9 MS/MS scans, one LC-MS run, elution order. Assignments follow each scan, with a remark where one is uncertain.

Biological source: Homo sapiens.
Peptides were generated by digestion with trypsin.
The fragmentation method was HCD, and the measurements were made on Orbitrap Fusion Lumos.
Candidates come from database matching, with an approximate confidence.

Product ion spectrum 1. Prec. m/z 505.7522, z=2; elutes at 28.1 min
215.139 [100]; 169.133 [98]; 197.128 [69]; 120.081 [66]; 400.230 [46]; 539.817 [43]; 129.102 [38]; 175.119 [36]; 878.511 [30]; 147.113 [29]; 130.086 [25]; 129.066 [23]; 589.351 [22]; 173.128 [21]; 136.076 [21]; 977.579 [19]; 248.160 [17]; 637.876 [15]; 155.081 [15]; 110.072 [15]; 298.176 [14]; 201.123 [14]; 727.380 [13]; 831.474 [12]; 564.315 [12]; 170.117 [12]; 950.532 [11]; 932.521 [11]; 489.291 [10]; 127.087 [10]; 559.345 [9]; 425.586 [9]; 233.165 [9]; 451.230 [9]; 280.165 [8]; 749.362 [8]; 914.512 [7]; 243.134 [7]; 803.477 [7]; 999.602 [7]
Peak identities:
120.081	immonium F
127.087	a2+
136.076	immonium Y
155.081	b2+
175.119	y1+
451.230	y3+
564.315	y4+
727.380	y5+
Likeliest peptide: (+26)-AGEYIFER [65%]

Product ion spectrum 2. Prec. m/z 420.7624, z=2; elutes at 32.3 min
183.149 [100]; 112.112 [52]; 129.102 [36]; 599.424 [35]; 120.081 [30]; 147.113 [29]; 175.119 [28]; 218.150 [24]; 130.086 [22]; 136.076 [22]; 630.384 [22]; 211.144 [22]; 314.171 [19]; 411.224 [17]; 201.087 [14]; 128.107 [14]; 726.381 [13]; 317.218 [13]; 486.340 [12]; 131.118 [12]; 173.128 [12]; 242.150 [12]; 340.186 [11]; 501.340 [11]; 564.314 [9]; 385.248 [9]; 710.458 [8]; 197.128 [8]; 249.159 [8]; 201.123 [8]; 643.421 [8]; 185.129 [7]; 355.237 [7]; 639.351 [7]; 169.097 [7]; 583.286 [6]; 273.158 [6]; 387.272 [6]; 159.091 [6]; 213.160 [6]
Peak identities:
129.102	y1-H2O+
130.086	y1-NH3+
147.113	y1+
183.149	a2+
185.129	AL internal
201.087	EA internal
201.123	y2-NH3+
211.144	b2+
213.160	LV internal
218.150	y2+
314.171	LEA internal
317.218	y3+
340.186	b3+
355.237	ALVA internal
411.224	b4+
501.340	y5+
630.384	y6+
Likeliest peptide: (+26)-ALEALVAK [90%]
Intensity explained: 53%
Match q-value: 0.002
Species: Homo sapiens

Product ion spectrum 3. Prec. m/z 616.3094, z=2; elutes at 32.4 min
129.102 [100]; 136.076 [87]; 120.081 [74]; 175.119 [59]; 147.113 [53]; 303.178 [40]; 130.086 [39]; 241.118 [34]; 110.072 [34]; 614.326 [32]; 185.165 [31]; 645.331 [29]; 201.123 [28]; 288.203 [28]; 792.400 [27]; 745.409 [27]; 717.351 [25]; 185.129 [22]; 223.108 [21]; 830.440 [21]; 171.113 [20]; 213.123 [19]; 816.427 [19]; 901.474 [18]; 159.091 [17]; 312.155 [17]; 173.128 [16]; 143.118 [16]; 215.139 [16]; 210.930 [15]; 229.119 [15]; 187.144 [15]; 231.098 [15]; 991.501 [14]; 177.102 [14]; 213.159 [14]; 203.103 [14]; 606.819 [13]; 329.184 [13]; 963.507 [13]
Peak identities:
120.081	immonium F
175.119	y1+
213.123	a2+
223.108	b2-H2O+
241.118	b2+
303.178	y2+
312.155	b3+
645.331	y6+
792.400	y7+
991.501	y9+
Likeliest peptide: (+26)-VDAQFGGIDQR [80%]

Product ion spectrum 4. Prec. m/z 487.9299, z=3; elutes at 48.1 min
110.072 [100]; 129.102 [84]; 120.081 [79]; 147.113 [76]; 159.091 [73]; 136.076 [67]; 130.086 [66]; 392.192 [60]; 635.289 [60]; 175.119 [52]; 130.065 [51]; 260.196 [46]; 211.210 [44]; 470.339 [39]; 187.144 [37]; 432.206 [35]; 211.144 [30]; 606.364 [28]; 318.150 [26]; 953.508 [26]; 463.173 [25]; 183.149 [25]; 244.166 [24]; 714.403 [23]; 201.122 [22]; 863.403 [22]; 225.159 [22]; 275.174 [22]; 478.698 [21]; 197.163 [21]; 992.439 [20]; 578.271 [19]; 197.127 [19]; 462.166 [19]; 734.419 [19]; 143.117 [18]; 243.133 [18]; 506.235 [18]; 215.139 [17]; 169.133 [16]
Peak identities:
110.072	immonium H
129.102	y1-H2O+
130.086	y1-NH3+
147.113	y1+
159.091	immonium W
183.149	PL-CO internal
187.144	y3++
211.144	PL internal
260.196	y2+
318.150	b5++
392.192	b3+
432.206	b7++
578.271	b4+
635.289	b5+
714.403	y6+
863.403	b7+
992.439	b8+
Likeliest peptide: (+26)-VEHWGLDEPLLK [80%]

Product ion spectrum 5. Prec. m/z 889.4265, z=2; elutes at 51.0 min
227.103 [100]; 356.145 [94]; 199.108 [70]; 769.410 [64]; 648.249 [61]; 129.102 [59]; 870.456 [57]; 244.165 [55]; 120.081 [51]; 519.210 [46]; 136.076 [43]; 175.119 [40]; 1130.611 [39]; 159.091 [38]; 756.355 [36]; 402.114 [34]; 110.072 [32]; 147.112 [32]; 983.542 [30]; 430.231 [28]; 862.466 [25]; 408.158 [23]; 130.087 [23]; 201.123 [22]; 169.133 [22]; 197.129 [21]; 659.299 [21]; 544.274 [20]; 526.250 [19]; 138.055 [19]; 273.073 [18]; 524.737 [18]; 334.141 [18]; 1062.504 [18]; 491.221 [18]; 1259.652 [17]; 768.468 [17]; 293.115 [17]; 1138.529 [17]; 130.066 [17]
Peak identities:
120.081	immonium F
129.102	y1-H2O+
130.087	y1-NH3+
136.076	immonium Y
147.112	y1+
169.133	PV-CO internal
197.129	PV internal
199.108	a2+
227.103	b2+
244.165	y2+
293.115	EY internal
356.145	b3+
519.210	b4+
526.250	PVEEA internal
648.249	b5+
769.410	y7+
870.456	y8+
983.542	y9+
1130.611	y10+
1259.652	y11+
Likeliest peptide: (+26)-AEEYEFLTPVEEAPK [75%]; or PEEYEFLTPVEEAPK [15%]

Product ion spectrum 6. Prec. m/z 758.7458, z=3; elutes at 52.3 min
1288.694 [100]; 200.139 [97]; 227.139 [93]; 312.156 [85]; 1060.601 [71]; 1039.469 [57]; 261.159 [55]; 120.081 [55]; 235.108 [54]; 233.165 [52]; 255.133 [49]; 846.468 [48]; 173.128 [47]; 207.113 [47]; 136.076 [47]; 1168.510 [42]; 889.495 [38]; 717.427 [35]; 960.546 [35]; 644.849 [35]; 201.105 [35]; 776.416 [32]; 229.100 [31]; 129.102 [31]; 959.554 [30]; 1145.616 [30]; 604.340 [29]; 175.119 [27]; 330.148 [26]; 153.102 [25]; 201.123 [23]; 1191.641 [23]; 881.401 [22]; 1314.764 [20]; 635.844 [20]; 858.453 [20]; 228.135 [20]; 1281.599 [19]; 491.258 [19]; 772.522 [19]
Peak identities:
120.081	immonium F
129.102	y1-H2O+
233.165	a2+
261.159	b2+
858.453	y17++
Likeliest peptide: LFVAQAGGADPDKFQGVIAELK [55%]

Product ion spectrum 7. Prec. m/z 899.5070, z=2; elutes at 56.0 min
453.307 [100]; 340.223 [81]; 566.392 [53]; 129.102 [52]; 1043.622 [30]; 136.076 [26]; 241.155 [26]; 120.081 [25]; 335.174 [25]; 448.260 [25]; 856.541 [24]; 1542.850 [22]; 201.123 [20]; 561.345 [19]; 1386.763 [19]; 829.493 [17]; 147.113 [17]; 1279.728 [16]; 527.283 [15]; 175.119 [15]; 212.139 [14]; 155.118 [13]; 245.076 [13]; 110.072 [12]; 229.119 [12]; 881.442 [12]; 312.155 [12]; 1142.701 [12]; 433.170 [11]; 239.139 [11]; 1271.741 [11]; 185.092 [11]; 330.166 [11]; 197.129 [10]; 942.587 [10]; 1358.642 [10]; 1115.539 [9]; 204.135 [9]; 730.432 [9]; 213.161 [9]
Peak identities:
175.119	y1+
239.139	b2-NH3+
312.155	EVT-H2O internal
330.166	EVT internal
527.283	b5+
730.432	y6+
829.493	y7+
942.587	y8+
1043.622	y9+
1142.701	y10+
1271.741	y11+
1386.763	y12+
1542.850	y14+
Likeliest peptide: (+26)-TKGVDEVTIVNILTNR [85%]
Intensity explained: 23%
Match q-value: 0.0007
Species: Homo sapiens

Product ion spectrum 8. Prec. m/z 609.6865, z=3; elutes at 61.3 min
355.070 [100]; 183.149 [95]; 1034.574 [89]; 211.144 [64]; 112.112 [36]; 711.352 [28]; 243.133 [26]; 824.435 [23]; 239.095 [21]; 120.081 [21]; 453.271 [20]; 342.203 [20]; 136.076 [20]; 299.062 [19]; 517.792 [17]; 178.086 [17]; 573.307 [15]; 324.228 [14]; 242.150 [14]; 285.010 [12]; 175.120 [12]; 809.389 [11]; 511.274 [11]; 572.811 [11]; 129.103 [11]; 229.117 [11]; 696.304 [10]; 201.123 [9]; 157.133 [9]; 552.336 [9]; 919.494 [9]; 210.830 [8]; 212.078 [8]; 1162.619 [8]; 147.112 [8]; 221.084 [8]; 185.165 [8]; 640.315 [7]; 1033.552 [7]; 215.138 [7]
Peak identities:
175.120	y1+
183.149	a2+
201.123	EV-CO internal
211.144	b2+
215.138	IE-CO internal
229.117	EV internal
242.150	LQ internal
243.133	IE internal
324.228	b3+
342.203	IEV internal
453.271	b4+
511.274	y4+
517.792	y9++
552.336	b5+
572.811	y10-H2O++
573.307	y10-NH3++
640.315	y5+
711.352	y6+
824.435	y7+
1034.574	y9+
Likeliest peptide: (+26)-ALIEVLQPLIAEHQAR [85%]
Intensity explained: 59%
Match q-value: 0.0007
Species: Homo sapiens

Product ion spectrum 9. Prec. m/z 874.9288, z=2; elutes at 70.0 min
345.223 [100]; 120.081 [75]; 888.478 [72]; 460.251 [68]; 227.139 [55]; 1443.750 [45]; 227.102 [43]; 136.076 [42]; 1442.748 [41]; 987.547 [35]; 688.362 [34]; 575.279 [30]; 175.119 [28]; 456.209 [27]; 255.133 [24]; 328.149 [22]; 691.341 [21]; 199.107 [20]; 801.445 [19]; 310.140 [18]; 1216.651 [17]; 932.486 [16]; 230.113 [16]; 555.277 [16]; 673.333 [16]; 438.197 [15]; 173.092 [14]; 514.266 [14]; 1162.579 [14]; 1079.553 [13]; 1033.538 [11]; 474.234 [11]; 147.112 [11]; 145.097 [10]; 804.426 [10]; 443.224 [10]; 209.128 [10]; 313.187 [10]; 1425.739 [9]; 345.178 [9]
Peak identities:
120.081	immonium F
136.076	immonium Y
147.112	y1+
227.139	a2+
255.133	b2+
514.266	y4+
1033.538	y9+
1162.579	y10+
Likeliest peptide: (+26)-EVQGFESATFLGYFK [40%]